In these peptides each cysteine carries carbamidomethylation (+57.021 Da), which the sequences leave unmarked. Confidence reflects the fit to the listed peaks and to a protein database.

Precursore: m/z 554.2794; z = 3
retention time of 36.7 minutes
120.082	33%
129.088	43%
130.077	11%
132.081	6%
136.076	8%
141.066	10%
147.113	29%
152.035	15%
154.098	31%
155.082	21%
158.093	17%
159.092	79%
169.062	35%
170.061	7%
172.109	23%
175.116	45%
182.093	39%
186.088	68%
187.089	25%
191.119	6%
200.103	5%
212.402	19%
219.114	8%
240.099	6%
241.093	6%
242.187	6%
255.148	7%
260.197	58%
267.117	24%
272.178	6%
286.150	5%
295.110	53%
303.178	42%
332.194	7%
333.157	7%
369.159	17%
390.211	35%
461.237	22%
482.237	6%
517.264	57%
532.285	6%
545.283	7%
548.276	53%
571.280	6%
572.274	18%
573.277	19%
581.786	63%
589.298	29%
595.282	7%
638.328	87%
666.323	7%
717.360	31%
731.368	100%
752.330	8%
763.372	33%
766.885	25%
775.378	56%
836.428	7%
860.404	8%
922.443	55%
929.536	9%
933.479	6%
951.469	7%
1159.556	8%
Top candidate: QAWLENRPAYEQR [almost certain]
Modifications: none
Molecular formula: C73H109N23O22
Precursor error: +2.8 ppm
Explained intensity: 46%
Bond coverage: 10 of 12
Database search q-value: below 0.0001
Protein: Aldehyde dehydrogenase (BruAb2_0998, Q576Q7)
Position in protein: 18-30
Species: Brucella abortus
Measured neutral mass: 1659.816 Da
Peak assignments:
  175.116 y1+ +R
  303.178 y2+ +Q
  595.282 y4+ +YE
  666.323 y5+ +A
  763.372 y6+ +P
  517.264 y8++ +NR
  581.786 y9++ +E
  638.328 y10++ +L
  731.368 y11++ +W
  766.885 y12++ +A
  200.103 b2+ +QA
  158.093 y1-NH3+
  286.150 y2-NH3+
  573.277 y9-NH3++
  182.093 b2-H2O+
  369.159 b3-NH3+
  482.237 b4-NH3+
  172.109 a2+
  548.276 prec-H2O+++
  136.076 immonium Y
  159.092 immonium W
Probably co-isolated: GQFWQENAK/2 at m/z 554.27, with y1+ 147.113, b2+ 186.088, y3+ 332.194, b3+ 333.157, y4+ 461.237, y5+ 589.298, y6+ 775.378, y7+ 922.443

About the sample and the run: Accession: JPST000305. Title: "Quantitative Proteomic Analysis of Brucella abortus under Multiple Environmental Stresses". Organism: Brucella abortus. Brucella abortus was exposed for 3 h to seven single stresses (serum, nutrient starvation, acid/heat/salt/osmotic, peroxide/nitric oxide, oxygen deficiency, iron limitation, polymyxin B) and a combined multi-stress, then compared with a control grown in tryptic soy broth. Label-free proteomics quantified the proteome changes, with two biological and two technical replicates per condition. Recorded for this sample: strain: 104-M; material: cells. Enzymatic digestion was performed using trypsin. Instrument | Q Exactive.